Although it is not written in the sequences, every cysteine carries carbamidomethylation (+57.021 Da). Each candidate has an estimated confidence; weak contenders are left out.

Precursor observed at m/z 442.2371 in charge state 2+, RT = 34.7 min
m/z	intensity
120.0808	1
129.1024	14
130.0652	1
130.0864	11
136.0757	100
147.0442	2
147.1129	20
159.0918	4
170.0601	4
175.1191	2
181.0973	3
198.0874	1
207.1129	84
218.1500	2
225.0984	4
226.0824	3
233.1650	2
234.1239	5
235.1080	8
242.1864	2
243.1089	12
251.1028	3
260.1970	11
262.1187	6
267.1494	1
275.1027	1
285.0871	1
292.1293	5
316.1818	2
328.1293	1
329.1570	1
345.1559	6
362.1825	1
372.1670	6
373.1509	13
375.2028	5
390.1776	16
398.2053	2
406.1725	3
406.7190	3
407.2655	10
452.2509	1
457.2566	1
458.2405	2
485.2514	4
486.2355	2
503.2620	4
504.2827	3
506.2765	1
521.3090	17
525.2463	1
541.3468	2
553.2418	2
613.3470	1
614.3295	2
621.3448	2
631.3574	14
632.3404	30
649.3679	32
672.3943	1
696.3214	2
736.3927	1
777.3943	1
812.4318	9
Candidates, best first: {"AYQNFLK": "99%"}
Mods: none; Monoisotopic mass: 882.4600 Da; Error: -0.3 ppm; Intensity explained: 81%; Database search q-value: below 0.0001; Source protein: NADH-ubiquinone oxidoreductase chain G (SMUL_0201, A0AA86DX19); Location: 350-356; Measured neutral mass: 882.460 Da; Order not fixed by the main ion series: none
Identified fragments:
120.0808  imm. F
129.1024  y1-H2O
130.0864  y1-NH3
136.0757  imm. Y
147.1129  y1
207.1129  a2
234.1239  int NF-CO
235.1080  b2
242.1864  y2-H2O
243.1089  int QN
260.1970  y2
262.1187  int NF
292.1293  int YQ
345.1559  b3-H2O
375.2028  int NFL
390.1776  int QNF
398.2053  y6-NH3²⁺
406.1725  int YQN
406.7190  y6²⁺
407.2655  y3
503.2620  int QNFL
504.2827  y4-NH3
521.3090  y4
553.2418  int YQNF
632.3404  y5-NH3
649.3679  y5
812.4318  y6

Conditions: The study covers Sulfurospirillum multivorans and Sulfurospirillum cavolei NBRC 109482. Sample conditions: material: cells; extract: crude extract, short SDS gel cleanup. Protease for the digest: trypsin. Instrument: Orbitrap Fusion; fragmentation: HCD.